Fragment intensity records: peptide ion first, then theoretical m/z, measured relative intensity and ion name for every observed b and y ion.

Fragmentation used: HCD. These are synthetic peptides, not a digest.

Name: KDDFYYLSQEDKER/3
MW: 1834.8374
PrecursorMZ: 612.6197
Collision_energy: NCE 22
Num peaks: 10
216.63 10 y3²⁺
446.21 20 y7²⁺
669.29 10 b5
676.33 10 y5
739.35 20 y11²⁺
796.86 30 y12²⁺
804.38 10 y6
832.35 20 b6
854.38 100 y13²⁺
891.42 20 y7

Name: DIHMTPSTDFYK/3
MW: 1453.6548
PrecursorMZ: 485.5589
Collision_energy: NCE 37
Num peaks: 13
147.11 32 y1
229.12 2 b2
310.18 44 y2
348.16 23 b6²⁺
366.18 100 b3
429.21 3 y7²⁺
457.24 29 y3
497.22 32 b4
572.27 21 y4
598.27 42 b5
673.32 24 y5
760.35 17 y6
857.40 6 y7

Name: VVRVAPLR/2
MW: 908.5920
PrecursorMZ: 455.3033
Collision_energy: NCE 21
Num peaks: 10
175.12 100 y1
199.14 13 b2
311.71 24 b6²⁺
355.25 27 b3
356.23 9 y6²⁺
385.26 12 y3
456.29 32 y4
525.35 31 b5
555.36 39 y5
735.49 86 b7

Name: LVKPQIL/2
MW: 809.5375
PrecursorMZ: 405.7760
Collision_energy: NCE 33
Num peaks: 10
132.10 65 y1
213.16 25 b2
245.19 9 y2
341.25 5 b3
373.24 4 y3
470.30 87 y4
566.37 58 b5
598.39 100 y5
679.45 12 b6
697.46 22 y6

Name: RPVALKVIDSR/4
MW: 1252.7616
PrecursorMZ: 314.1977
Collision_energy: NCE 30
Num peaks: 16
127.58 2 b2²⁺
175.12 26 y1
254.16 86 b2
262.15 100 y2
353.23 37 b3
359.22 16 y6²⁺
377.18 21 y3
382.76 6 b7²⁺
415.76 4 y7²⁺
424.27 9 b4
451.28 2 y8²⁺
490.26 29 y4
537.35 6 b5
589.33 59 y5
665.45 4 b6
717.43 18 y6

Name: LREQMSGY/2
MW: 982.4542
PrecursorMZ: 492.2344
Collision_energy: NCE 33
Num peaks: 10
182.08 100 y1
239.10 36 y2
270.19 3 b2
326.13 5 y3
399.24 5 b3
527.29 23 b4
658.33 23 b5
745.37 25 b6
802.39 36 b7
870.38 2 y7

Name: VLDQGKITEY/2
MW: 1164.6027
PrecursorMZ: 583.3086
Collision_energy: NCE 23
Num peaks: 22
182.08 33 y1
213.16 45 b2
311.12 8 y2
328.19 14 b3
412.17 7 y3
419.72 2 y7²⁺
428.25 4 b8²⁺
456.25 7 b4
477.23 9 y8²⁺
492.77 16 b9²⁺
513.27 2 b5
525.26 3 y4
533.77 11 y9²⁺
641.36 4 b6
653.35 3 y5
710.37 23 y6
754.45 13 b7
838.43 15 y7
855.49 19 b8
953.46 100 y8
984.54 38 b9
1066.54 12 y9